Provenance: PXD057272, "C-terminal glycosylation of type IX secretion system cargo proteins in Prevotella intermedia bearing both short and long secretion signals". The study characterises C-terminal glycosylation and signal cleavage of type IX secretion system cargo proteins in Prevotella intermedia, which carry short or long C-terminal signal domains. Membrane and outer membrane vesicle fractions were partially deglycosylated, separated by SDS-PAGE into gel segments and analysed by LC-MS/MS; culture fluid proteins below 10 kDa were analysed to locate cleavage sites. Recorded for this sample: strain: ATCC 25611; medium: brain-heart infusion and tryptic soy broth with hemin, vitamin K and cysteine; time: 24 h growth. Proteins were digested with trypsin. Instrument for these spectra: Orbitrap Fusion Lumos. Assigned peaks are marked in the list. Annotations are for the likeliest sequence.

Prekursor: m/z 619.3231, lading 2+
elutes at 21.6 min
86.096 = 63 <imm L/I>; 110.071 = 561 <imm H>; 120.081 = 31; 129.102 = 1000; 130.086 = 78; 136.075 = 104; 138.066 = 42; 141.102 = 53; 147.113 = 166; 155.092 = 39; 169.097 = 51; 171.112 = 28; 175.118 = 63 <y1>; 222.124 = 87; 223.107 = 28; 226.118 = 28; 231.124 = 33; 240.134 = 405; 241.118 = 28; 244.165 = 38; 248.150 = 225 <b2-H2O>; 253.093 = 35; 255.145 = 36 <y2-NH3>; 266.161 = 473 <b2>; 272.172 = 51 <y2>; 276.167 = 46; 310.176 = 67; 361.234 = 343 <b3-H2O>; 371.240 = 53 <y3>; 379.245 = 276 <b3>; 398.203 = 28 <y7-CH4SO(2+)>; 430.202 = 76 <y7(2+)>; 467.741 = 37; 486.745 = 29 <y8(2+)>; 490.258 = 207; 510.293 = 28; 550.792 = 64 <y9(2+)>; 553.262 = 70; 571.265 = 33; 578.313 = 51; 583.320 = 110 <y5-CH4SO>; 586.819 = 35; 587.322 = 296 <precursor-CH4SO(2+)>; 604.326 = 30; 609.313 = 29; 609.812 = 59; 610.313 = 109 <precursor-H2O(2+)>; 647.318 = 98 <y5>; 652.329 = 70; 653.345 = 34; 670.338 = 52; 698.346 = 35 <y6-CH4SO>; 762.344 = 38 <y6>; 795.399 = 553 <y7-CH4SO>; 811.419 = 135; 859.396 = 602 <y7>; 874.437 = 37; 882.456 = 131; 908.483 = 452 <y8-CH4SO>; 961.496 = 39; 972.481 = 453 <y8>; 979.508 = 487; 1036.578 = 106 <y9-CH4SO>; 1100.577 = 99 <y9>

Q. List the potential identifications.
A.
  HKLPDM(+15.99)EVPR (99%)

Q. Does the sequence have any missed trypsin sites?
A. No cut occurred after K2, so the count is 1.

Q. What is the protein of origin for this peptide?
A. Gliding motility protein GldB (PIOMA14_I_0725, A0A0S3UI72), residues 127 to 136 (other genes whose proteins hold it: 11).

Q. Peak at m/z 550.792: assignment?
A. m/z 550.792: y9(2+), the last 9 residues (KLPDMEVPR), charge 2+.